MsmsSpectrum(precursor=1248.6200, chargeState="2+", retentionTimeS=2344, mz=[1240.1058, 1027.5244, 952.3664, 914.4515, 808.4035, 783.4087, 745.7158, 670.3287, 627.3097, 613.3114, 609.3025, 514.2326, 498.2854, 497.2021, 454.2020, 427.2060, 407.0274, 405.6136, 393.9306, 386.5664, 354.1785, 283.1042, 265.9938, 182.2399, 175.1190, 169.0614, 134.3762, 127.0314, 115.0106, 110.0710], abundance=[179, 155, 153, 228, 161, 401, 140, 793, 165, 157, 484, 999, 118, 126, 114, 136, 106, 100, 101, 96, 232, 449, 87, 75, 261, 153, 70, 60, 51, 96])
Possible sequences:
1) EGNVNIQATQGGQTALMLGVSHDR (90%)
Modifications: none
Matched intensity: 77%
Bond coverage: 9 of 23
Source protein: KN motif and ankyrin repeat domain-containing protein 4 (KANK4, Q5T7N3)
Position in protein: 885-908
Order taken from the database: E1-N5, Q7-A15, V20-S21, H22-D23
Matched peaks: 110.0710 -> immonium H | 169.0614 -> b2-H2O | 175.1190 -> y1 | 283.1042 -> b3-H2O | 427.2060 -> y3 | 497.2021 -> b5-NH3 | 514.2326 -> b5 | 609.3025 -> b6-H2O | 613.3114 -> y5 | 627.3097 -> b6 | 670.3287 -> y6 | 783.4087 -> y7 | 808.4035 -> b8-H2O | 914.4515 -> y8 | 1027.5244 -> y9 | 1240.1058 -> precursor-NH3++

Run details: The sample derives from Homo sapiens. Proteolytic enzyme: trypsin. The fragmentation method was HCD.